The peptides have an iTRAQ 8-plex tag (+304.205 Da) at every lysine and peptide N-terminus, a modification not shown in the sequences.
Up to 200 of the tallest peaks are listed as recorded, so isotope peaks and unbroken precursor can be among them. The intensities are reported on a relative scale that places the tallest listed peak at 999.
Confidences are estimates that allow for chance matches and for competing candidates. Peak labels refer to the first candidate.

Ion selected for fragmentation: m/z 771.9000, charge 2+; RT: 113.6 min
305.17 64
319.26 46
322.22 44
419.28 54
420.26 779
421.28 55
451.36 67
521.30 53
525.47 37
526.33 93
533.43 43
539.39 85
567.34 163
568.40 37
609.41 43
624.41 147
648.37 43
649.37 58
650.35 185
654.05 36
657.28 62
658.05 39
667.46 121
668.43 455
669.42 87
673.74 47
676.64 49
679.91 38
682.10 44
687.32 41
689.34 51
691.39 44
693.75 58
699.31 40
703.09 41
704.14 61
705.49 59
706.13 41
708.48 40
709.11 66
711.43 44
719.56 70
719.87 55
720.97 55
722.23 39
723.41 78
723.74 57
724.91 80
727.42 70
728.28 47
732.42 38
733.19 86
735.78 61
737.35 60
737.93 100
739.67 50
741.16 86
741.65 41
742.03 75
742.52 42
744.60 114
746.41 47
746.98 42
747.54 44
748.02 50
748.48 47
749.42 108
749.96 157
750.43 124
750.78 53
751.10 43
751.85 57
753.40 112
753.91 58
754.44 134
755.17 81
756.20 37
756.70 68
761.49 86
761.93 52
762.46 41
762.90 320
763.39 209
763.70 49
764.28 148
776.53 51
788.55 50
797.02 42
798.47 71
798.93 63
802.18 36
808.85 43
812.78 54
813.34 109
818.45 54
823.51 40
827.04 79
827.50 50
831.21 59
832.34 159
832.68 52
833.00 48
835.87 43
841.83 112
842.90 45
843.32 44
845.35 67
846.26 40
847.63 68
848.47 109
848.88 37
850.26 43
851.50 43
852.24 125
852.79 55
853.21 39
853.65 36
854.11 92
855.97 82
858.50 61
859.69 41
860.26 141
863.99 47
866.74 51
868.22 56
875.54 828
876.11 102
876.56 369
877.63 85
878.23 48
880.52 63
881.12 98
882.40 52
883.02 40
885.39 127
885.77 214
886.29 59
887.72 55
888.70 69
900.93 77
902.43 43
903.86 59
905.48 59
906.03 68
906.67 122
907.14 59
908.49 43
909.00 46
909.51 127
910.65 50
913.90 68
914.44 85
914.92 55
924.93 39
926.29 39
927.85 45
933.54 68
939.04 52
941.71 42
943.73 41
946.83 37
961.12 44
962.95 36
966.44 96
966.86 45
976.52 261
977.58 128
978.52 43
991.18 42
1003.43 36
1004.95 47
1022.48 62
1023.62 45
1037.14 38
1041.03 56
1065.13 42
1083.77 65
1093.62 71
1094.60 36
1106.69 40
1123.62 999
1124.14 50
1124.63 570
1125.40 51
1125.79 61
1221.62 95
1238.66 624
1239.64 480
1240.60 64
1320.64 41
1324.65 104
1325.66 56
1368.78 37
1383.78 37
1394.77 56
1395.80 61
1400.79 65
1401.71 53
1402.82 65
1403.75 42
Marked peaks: 1123.62 -> y11, 875.54 -> y9, 420.26 -> b1, 668.43 -> b3, 762.90 -> precursor-H2O^2+, 976.52 -> y10, 650.35 -> b3-H2O, 567.34 -> b2, 977.58 -> y10 iso1, 909.51 -> b6, 1221.62 -> b10, 669.42 -> b3 iso1, 539.39 -> a2, 1093.62 -> b8, 1022.48 -> b7, 858.50 -> y9-NH3, 421.28 -> b1 iso1, 521.30 -> y5, 910.65 -> b6 iso1, 1023.62 -> b7 iso1, 322.22 -> y2, 691.39 -> y7, 859.69 -> y9-NH3 iso1, 1368.78 -> b11, 568.40 -> b2 iso1, 1094.60 -> b8 iso1
Candidates:
  DFTPSGIAGAFR [high, 99%]
Modifications: only the fixed ones
Elemental formula: C63[13C]7H107N18[15N]O20
Measured neutral mass: 1541.785 Da
Stretches of unproven order: P4-S5, G9-A10

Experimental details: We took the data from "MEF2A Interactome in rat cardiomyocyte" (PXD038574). This one is from Rattus norvegicus. The protease used was trypsin. MS instrument: Orbitrap Fusion | fragmentation: CID. The fragment scans are low resolution (about ±0.5 m/z).